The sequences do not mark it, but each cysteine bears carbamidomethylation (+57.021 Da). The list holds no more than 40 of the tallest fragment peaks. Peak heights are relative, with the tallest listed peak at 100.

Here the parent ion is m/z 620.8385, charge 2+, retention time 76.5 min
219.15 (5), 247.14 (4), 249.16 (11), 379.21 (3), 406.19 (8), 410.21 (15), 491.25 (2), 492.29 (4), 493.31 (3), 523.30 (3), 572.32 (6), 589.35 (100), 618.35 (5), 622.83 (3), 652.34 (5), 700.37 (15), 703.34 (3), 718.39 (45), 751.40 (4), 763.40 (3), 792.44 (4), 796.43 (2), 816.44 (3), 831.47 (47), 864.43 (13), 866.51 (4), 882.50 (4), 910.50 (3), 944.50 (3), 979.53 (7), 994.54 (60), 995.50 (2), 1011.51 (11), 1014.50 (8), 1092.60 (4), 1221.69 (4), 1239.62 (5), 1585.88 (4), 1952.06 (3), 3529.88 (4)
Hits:
  FVYLEPIFGR [99%]
Modifications: none | Order not shown by the fragments: F1-V2, F8-R10
Fragment ions:
589.35,y5
994.54,y8
831.47,y7
718.39,y6
700.37,y6-H2O
410.21,b3
572.32,y5-NH3
219.15,a2
652.34,b5
492.29,y4
247.14,b2
379.21,y3
523.30,b4

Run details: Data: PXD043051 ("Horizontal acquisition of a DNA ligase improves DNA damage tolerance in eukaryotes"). Species sampled: Adineta vaga. Conditions of this sample: material: whole animal soluble protein extract. Protein digestion was performed with trypsin. Data acquired on timsTOF Pro.